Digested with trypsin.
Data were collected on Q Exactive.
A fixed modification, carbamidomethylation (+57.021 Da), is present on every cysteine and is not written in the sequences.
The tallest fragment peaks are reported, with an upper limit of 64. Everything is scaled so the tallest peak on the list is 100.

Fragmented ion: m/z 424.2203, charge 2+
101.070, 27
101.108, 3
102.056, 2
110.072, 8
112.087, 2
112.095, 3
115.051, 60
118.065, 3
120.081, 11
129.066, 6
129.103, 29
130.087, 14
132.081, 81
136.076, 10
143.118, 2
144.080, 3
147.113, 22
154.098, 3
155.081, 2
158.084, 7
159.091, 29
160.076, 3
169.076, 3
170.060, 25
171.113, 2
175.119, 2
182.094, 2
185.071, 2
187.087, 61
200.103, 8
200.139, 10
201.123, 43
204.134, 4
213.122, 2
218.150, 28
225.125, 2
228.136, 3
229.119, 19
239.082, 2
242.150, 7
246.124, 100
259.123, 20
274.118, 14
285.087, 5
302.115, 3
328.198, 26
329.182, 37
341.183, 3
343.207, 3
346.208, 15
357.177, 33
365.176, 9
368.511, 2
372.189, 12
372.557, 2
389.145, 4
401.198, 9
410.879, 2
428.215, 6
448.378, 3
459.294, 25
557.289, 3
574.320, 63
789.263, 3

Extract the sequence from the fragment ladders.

Neutral mass 846.426 Da (precursor m/z 424.2203, 2+).

y ladder (C-terminus first), start = water + proton (19.018):
y1 147.113: +128.095 = K
y2 218.150: +71.037 = A
y3 346.208: +128.058 = Q
y4 459.294: +113.086 = L/I
y5 574.320: +115.026 = D
Step from the final y ion to the whole peptide (MH+): 273.11 = possibly C(+57.02) + L/I, or S + W

Beginning at a proton (1.007), read the b ions from the N-terminus:
b2 274.118: +273.111 = possibly C(+57.02) + L/I, or S + W
b3 389.145: +115.027 = D

These steps get as far as [gap 273.111]DLQAK, leaving the gaps open. Any L could be I.

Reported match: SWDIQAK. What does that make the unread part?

- SW: calculated 273.111, observed 273.111
The peptide's calculated mass is 846.424 Da.

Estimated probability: 99%
Identified fragments: {"y1 +K": 147.113, "y2 +A": 218.150, "y3 +Q": 346.208, "y4 +I": 459.294, "y5 +D": 574.320, "b2 +SW": 274.118, "b3 +D": 389.145, "y1-H2O": 129.103, "y1-NH3": 130.087, "y2-H2O": 200.139, "y2-NH3": 201.123, "y3-H2O": 328.198, "y3-NH3": 329.182, "y5-NH3": 557.289, "y6-NH3(2+)": 372.189, "a2": 246.124, "int. QA": 200.103, "int. DI": 229.119, "int. IQ": 242.150, "int. WD": 302.115, "int. DIQ": 357.177, "int. DIQA": 428.215, "imm. Q": 101.070, "imm. K": 101.108, "imm. W": 159.091}